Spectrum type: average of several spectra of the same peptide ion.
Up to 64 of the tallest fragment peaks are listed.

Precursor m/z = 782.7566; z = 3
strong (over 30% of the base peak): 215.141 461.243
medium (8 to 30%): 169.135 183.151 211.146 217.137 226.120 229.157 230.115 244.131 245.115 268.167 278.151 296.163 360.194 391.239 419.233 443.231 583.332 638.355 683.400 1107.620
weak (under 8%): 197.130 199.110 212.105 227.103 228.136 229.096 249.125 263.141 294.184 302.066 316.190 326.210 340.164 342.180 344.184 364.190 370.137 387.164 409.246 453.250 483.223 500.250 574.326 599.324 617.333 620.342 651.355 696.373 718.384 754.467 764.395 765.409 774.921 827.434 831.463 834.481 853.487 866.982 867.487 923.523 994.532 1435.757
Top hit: SANN[Deamidated]LLAIINDVLDFSKLEAGK
Confidence: 0.45
Alternatives: SAN[Deamidated]NLLAIINDVLDFSKLEAGK (confidence 0.45)
Protein match: Signal transduction histidine-protein kinase BarA (barA, P0AEC5)
Position in protein: 337-358
Assigned peaks under the best match:
| m/z | ion |
|---|---|
| 370.137 | b4-H2O |
| 483.223 | b5-H2O |
| 718.384 | y13^2+ |
| 774.921 | y14^2+ |
| 831.463 | y15^2+ |
| 866.982 | y16^2+ |
| 867.487 | y16^2+ isotope |
| 923.523 | y17^2+ |
| 994.532 | y9 |
| 1107.620 | y10 |
| 1435.757 | y13 |

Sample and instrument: The sample was obtained from Escherichia coli. Precursors were fragmented using HCD.